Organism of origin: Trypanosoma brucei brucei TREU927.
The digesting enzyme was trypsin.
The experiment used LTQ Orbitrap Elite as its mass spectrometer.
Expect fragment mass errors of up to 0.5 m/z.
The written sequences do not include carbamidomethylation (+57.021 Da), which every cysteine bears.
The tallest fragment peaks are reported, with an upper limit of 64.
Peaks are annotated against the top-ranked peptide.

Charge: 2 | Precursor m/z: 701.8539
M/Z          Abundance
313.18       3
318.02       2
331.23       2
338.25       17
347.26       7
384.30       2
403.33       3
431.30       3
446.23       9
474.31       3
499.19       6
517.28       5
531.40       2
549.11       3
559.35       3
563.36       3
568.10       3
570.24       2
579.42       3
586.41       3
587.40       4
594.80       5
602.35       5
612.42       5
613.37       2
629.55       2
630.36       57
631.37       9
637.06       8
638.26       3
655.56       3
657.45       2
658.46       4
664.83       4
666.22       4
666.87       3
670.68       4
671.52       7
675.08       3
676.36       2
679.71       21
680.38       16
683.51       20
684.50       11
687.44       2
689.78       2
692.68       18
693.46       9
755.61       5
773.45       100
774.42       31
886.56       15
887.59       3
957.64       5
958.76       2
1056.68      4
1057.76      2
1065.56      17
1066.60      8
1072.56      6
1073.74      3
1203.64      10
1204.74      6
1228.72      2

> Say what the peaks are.
313.18 b(3)-H2O; 331.23 b(3); 347.26 y(3); 446.23 b(4); 517.28 b(5); 563.36 y(5); 612.42 b(6)-H2O; 630.36 b(6); 631.37 b(6) isotope; 658.46 y(6)-H2O; 676.36 y(6); 692.68 p-H2O++; 773.45 y(7); 774.42 y(7) isotope; 886.56 y(8); 887.59 y(8) isotope; 957.64 y(9); 958.76 y(9) isotope; 1056.68 b(10); 1057.76 b(10) isotope; 1072.56 y(10); 1073.74 y(10) isotope; 1203.64 y(11); 1204.74 y(11) isotope; 1228.72 b(12)

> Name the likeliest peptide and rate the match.
AKMDAIPITDGDR (prob. 0.99)

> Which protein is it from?
Calpain-like protein, putative (TB927.1.2260, Q4GYZ5), residues 109 to 121 (shared; other genes: 1).

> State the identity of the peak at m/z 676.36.
m/z: 676.36 | Ion: y(6) | Description: the last 6 residues (ITDGDR), charge 1+

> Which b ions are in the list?
b3, b4, b5, b6, b10 and b12.

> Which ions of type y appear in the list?
y3, y5, y6, y7, y8, y9, y10 and y11.